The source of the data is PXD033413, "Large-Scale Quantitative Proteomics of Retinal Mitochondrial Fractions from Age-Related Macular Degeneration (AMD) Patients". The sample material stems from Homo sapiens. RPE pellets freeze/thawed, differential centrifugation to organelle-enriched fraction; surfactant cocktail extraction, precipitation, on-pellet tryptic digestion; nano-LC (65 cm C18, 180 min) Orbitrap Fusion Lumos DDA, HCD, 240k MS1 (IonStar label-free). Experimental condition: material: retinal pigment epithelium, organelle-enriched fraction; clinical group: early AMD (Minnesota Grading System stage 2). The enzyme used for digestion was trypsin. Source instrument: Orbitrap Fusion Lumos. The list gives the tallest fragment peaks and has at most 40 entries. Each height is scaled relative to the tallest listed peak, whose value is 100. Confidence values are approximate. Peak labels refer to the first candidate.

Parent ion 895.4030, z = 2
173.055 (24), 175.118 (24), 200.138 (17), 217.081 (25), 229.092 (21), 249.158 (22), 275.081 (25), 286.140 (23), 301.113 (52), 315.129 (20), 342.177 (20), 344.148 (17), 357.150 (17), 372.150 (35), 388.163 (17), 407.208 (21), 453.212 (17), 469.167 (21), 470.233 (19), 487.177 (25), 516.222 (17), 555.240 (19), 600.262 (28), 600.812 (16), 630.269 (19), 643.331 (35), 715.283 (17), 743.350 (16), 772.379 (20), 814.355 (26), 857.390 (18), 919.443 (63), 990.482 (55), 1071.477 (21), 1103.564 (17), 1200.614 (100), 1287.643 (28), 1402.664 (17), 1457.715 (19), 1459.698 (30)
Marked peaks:
  173.06 b2
  301.11 b3
  315.13 internal DQA
  342.18 internal NNL
  357.15 internal QNN
  372.15 b4
  388.16 internal NC(cam)L
  469.17 b5-H2O
  470.23 internal LQNN
  487.18 b5
  516.22 internal NC(cam)LQ
  600.26 b6
  715.28 b7
  814.36 b8
Rank 1: GDQADLDVNC(cam)LQNNLT - 0.90
Precursor error: -1.9 ppm
Matched intensity: 32%
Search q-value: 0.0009
Protein: Chondroitin sulfate proteoglycan 5 (CSPG5, O95196)
Residues: 551-566
Protein's organism: Homo sapiens
Neutral mass: 1788.791 Da